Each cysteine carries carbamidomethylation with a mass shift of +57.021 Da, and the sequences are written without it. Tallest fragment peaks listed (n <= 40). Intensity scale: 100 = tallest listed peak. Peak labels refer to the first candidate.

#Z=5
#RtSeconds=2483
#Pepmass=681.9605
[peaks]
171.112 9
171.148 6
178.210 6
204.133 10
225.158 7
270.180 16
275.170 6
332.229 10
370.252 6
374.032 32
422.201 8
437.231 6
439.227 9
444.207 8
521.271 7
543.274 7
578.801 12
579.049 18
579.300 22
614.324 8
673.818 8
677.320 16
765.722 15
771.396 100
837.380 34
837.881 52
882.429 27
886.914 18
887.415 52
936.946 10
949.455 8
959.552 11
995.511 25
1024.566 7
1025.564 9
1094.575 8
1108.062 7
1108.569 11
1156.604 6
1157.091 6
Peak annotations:
204.133 y2 +GK
332.229 y3 +K
959.552 y9
614.324 y11++ +MH
1108.062 y21++
771.396 y22+++ +P
439.227 b5
882.429 b10
995.511 b11 +I
1094.575 b12 +V
422.201 b5-NH3
521.271 b6-NH3
444.207 TLND internal
1108.569 y21++ iso1
Best match: QGPGVVTAGDIVPPAGVTVHNPDMHIATLNDKGK (90%)
Mods: none; Calculated mass: 3404.7511 Da; Protein's organism: Mycolicibacterium smegmatis; Neutral mass: 3404.766 Da

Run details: This sample is of Mycolicibacterium smegmatis origin. Conditions of this sample: material: cells; genotype: CarD-FLAG; treatment: anhydrotetracycline induction; dose: 1 ng/mL anhydrotetracycline; time: exponential phase (6 h); medium: Middlebrook 7H9 with 0.2% glycerol and 0.05% Tween 80; extract: anti-FLAG immunoprecipitation eluate. The digest was prepared with trypsin. The mass spectrometer used was Orbitrap Fusion Lumos, with HCD as the fragmentation method.